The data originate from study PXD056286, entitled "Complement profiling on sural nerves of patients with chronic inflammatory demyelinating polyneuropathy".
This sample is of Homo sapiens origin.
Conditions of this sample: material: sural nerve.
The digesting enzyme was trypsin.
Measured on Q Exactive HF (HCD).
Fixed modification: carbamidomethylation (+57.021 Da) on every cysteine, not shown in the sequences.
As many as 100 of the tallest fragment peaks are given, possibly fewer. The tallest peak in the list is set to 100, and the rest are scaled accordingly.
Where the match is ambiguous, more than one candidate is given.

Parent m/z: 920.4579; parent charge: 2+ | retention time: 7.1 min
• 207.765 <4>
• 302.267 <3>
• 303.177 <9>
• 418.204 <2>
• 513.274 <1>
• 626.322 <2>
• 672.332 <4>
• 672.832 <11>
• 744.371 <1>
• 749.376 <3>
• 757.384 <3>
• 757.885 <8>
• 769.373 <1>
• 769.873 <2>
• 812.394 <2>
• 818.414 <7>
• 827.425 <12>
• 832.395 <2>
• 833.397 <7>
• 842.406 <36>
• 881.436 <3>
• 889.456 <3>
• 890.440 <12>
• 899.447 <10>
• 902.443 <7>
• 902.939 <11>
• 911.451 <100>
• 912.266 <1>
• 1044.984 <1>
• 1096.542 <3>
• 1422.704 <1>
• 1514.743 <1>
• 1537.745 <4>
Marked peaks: y3 +GAR 303.177, y4 +D 418.204, y7 +P[Oxidation]GR 744.371, y16++ 827.425, b6 626.322, b8 +GE 812.394, b11 +IGN 1096.542, b14 +P[Oxidation]GR 1422.704, b15 +D 1537.745, b15++ 769.373, b17++ +GA 833.397, y16-H2O++ 818.414, p-H2O++ 911.451
Hits:
- GEP[Oxidation]GLRGEIGNP[Oxidation]GRDGAR (prob. 35%)
Precursor neutral mass: 1838.901 Da